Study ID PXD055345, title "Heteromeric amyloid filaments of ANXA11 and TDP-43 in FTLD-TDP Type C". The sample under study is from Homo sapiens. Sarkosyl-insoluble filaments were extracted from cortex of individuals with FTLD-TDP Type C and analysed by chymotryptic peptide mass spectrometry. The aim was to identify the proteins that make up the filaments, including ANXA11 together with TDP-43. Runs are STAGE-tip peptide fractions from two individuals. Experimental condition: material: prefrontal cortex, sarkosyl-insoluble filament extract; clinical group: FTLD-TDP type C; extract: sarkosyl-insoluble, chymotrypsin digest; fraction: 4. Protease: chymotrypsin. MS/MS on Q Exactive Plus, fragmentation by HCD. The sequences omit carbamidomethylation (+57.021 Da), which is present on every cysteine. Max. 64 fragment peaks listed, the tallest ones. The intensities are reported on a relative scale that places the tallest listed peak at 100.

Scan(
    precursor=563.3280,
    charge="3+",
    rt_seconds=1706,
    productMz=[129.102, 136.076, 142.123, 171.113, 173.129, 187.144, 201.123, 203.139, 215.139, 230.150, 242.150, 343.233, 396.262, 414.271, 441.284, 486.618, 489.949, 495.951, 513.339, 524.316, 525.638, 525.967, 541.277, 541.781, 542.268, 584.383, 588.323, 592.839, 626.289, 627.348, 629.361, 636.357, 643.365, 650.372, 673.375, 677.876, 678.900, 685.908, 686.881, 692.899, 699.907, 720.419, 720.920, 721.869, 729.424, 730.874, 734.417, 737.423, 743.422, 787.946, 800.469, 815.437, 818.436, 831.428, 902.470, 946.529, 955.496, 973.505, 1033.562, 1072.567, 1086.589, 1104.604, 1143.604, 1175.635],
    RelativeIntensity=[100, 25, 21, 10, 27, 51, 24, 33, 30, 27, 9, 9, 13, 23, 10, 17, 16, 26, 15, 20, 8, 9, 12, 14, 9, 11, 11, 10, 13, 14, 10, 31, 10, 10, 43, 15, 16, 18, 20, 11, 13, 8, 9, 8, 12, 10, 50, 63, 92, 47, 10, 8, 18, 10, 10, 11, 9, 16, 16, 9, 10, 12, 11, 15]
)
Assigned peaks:
- 203.139: y2 +LA
- 818.436: y8
- 946.529: y9 +K
- 1033.562: y10 +S
- 1104.604: y11 +A
- 1175.635: y12 +A
- 588.323: y12^2
- 673.375: y14^2 +AV
- 737.423: y15^2 +K
- 787.946: y16^2 +T
- 215.139: b2 +IT
- 343.233: b3 +K
- 414.271: b4 +A
- 513.339: b5 +V
- 650.372: b13^2
- 699.907: b14^2 +V
- 743.422: b15^2 +S
- 1086.589: y11-H2O
- 396.262: b4-H2O
- 734.417: b15-H2O^2
- 187.144: a2
- 171.113: AV internal
- 173.129: SL-CO internal
- 201.123: SL internal
- 230.150: TK internal
- 242.150: AVA internal
Best hit: ITKAVAASKERSGVSLA
ID confidence: 99%
Mods: none
Elemental formula: C72H130N22O24
Share of listed intensity explained: 53%
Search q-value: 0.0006
Measured neutral mass: 1686.962 Da
Peptide ends: one end was not made by the enzyme
Residues whose order the peaks leave open: E10-G13, L16-A17